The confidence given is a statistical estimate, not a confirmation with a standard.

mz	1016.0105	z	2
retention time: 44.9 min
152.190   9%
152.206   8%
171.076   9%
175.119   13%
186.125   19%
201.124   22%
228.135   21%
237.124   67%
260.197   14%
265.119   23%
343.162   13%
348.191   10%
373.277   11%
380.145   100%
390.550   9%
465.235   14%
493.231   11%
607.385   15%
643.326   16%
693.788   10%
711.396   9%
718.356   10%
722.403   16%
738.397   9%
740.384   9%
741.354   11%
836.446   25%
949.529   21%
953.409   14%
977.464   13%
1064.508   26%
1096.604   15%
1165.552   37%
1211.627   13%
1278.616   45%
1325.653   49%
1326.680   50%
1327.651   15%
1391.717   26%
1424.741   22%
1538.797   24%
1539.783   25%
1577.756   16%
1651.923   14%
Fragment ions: 260.197 is y2, 373.277 is y3, 607.385 is y5, 722.403 is y6, 836.446 is y7, 949.529 is y8, 1096.604 is y9, 1211.627 is y10, 1325.653 is y11, 1424.741 is y12, 1538.797 is y13, 265.119 is b2, 380.145 is b3, 493.231 is b4, 237.124 is a2, 465.235 is a4, 228.135 is internal-IN, 343.162 is internal-DIN, 348.191 is internal-SFL
Candidate: TYDINVNDFLNDSFLLK
Reliability: very high, 99%
Calculated mass: 2029.9997 Da
Mass error: +3.3 ppm
Explained intensity: 52%
Cleavages seen: 13 of 16
Neutral mass: 2030.006 Da

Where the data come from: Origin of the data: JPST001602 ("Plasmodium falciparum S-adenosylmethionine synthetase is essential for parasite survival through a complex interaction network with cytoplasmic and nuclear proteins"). Experimental condition: organism: Plasmodium falciparum; strain: NF54; extract: streptavidin pull-down of biotinylated proteins; method: nanoLC-MS/MS Orbitrap Exploris 480 DDA positive mode. The peptides result from digestion with trypsin. Fragmentation used: HCD.